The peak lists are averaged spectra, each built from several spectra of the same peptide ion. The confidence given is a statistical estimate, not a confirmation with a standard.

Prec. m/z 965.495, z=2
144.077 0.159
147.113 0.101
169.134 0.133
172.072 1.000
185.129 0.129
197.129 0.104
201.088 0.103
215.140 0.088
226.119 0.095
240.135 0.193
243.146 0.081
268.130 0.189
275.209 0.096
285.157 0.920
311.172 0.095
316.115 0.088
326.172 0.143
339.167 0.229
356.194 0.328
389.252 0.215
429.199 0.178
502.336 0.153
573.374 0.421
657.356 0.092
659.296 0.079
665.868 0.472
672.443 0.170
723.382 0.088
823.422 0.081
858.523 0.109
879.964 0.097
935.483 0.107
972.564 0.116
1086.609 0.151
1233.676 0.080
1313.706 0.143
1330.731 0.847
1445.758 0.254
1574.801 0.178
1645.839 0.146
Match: (+43.01)-QLAEDPFNNWVALNKK
ID confidence: 99%
Also possible: none found
PTMs: carbamylation on the N-terminus
Chemical formula: C87H132N24O26
Backbone bonds with an ion: 15 of 15
From protein: Small ribosomal subunit protein bS1 (rpsA, P0AG67)
Location: 435-450
Peak assignments: {"144.077": "a1", "147.113": "y1", "172.072": "b1", "185.129": "internal LA", "201.088": "internal AE", "243.146": "internal NK", "268.130": "b2-NH3", "275.209": "y2", "285.157": "b2", "316.115": "internal AED", "339.167": "b3-NH3", "356.194": "b3", "389.252": "y3", "429.199": "internal LAED", "502.336": "y4", "573.374": "y5", "657.356": "y11-NH3^2", "659.296": "internal PFNNW", "665.868": "y11^2", "672.443": "y6", "723.382": "y12^2", "823.422": "y14^2", "858.523": "y7", "879.964": "y15^2", "972.564": "y8", "1086.609": "y9", "1233.676": "y10", "1313.706": "y11-NH3", "1330.731": "y11", "1445.758": "y12", "1574.801": "y13", "1645.839": "y14"}

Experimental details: The sample analysed here came from Escherichia coli. Tandem mass spectra were obtained by HCD.